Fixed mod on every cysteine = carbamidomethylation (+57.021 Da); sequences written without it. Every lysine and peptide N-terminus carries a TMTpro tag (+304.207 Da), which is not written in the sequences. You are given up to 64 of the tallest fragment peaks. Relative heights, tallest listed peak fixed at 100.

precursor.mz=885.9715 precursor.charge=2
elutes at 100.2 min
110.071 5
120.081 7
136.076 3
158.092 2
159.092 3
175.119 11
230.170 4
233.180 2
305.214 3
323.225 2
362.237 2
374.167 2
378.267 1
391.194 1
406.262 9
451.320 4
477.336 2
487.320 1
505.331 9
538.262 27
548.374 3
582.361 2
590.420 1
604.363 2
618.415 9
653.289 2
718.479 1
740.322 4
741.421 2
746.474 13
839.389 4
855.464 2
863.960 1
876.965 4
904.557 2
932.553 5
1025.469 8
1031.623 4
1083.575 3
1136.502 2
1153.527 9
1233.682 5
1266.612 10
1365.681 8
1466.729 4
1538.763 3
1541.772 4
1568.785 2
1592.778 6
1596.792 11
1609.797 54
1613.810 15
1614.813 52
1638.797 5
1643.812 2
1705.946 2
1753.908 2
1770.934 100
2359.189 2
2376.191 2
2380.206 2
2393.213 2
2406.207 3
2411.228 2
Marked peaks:
mz,ion
175.119,y1 +R
391.194,y3 +SE
538.262,y4 +F
653.289,y5 +D
740.322,y6 +S
839.389,y7 +V
1025.469,y8 +W
1153.527,y9 +Q
1266.612,y10 +I
1365.681,y11 +V
406.262,b1 +T
505.331,b2 +V
618.415,b3 +I
746.474,b4 +Q
932.553,b5 +W
1031.623,b6 +V
1233.682,b8 +SD
158.092,y1-17
374.167,y3-17
1136.502,y9-17
487.320,b2-18
378.267,a1
477.336,a2
590.420,a3
718.479,a4
904.557,a5
876.965,precursor-18^2
1770.934,precursor
120.081,imm(F)
159.092,imm(W)
305.214,tag ion
ID: TVIQWVSDFSER, secure, 99%
PTMs: only the fixed ones; Theoretical neutral mass: 1769.9273 Da; Precursor mass error: +0.7 ppm; Neutral mass: 1769.928 Da; Peptide ends: one end was not made by the enzyme

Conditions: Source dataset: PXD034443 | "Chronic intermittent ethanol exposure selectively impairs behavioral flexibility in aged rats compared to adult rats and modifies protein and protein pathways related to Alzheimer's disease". This sample is of Rattus norvegicus origin. The digestion used trypsin. The spectra were recorded on Q Exactive HF.